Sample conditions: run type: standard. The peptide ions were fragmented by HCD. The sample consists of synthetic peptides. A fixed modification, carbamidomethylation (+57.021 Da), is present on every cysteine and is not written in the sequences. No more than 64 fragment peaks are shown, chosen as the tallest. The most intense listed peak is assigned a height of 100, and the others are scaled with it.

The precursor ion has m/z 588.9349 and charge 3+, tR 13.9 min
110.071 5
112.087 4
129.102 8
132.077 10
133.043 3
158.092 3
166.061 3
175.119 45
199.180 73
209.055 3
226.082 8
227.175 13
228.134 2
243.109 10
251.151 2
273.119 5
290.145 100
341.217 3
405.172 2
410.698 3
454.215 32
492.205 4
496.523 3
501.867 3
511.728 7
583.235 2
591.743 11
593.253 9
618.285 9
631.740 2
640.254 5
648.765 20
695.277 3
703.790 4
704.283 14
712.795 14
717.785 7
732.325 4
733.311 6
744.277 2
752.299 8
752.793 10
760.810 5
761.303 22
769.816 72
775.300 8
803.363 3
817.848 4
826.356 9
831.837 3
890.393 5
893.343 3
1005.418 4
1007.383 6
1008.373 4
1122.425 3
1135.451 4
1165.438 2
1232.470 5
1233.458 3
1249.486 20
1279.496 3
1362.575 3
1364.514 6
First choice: LINQNCDSARTSDDR
Est. probability: 0.99
Elemental formula: C67H113N25O29S | Explained intensity: 76% | Bonds covered: 13 of 14 | Order not fixed by the main ion series: A9-R10
Explained peaks:
112.087,imm(R-17)
133.043,imm(C(cam))
158.092,y1-17
175.119,y1
199.180,a2
227.175,b2
228.134,IN internal
243.109,NQ internal
273.119,y2-17
290.145,y2
341.217,b3
405.172,y3
410.698,y7^2+
454.215,y8^2+
492.205,y4
511.728,y9^2+
583.235,y10-17^2+
591.743,y10^2+
593.253,y5
640.254,y11-17^2+
648.765,y11^2+
703.790,y12-18^2+
704.283,y12-17^2+
712.795,y12^2+
732.325,y6-17
760.810,y13-18^2+
761.303,y13-17^2+
769.816,y13^2+
803.363,y7-17
817.848,y14-17^2+
826.356,y14^2+
890.393,y8-17
1005.418,y9-17
1279.496,y11-17